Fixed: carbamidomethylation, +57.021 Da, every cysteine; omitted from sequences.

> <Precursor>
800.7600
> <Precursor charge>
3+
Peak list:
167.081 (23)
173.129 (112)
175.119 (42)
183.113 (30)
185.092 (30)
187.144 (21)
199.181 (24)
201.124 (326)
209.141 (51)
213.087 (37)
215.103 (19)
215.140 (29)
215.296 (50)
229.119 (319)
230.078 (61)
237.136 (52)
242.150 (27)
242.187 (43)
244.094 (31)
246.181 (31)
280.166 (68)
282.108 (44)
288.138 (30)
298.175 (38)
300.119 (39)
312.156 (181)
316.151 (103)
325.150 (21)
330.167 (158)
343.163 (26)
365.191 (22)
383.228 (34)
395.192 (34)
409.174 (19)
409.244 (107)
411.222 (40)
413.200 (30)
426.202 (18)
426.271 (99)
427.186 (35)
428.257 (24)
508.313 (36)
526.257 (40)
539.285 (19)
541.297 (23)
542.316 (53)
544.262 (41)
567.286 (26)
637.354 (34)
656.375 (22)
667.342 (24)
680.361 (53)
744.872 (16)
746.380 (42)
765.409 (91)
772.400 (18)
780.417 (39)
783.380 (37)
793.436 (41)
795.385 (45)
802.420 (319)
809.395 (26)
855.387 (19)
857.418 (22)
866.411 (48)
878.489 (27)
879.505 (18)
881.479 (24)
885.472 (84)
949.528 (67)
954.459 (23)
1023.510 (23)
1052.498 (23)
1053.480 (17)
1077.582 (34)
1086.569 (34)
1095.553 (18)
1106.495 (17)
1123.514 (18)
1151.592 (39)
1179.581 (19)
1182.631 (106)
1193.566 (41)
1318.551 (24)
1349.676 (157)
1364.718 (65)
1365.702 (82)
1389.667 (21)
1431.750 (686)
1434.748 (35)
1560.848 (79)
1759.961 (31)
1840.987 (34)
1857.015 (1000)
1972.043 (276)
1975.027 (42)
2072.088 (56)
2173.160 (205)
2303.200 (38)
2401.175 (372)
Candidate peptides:
* VETVDPSLKPEQQAIQEVYVK (almost certain, 99%)
Modifications: none
Chemical formula: C107H174N26O36
Mass error: -0.1 ppm
Bond coverage: 15 of 20
Observed mass: 2399.258 Da
Assignments: 1857.02 is y16+, 1431.75 is y12+, 201.12 is a2+, 229.12 is b2+, 1972.04 is y17+, 312.16 is b3-H2O+, 330.17 is b3+, 409.24 is y3+, 316.15 is int. TVD, 426.27 is int. PSLK, 765.41 is y6+, 280.17 is int. PSL-H2O, 949.53 is y8+, 282.11 is int. DPS-H2O, 242.19 is int. LK, 1975.03 is b18-NH3+, 544.26 is b5+, 411.22 is b4-H2O+, 526.26 is b5-H2O+, 780.42 is y13++, 300.12 is int. DPS, 298.18 is int. PSL, 213.09 is int. DP, 508.31 is y4+, 1077.58 is y9+, 637.35 is y5+, 1086.57 is y19++, 1759.96 is y15+, 246.18 is y2+, 185.09 is int. PS, 413.20 is int. TVDP, 878.49 is y7+, 242.15 is int. IQ, 667.34 is int. PEQQAI, 167.08 is int. PS-H2O, 215.10 is int. VD

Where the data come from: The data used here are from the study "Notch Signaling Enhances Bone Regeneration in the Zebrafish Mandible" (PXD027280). Sample: Danio rerio. Sample conditions: material: regenerating mandible tissue. Digested with trypsin. The data come from Q Exactive HF. Fragment peaks have been charge-reduced to 1+ wherever their charge could be determined.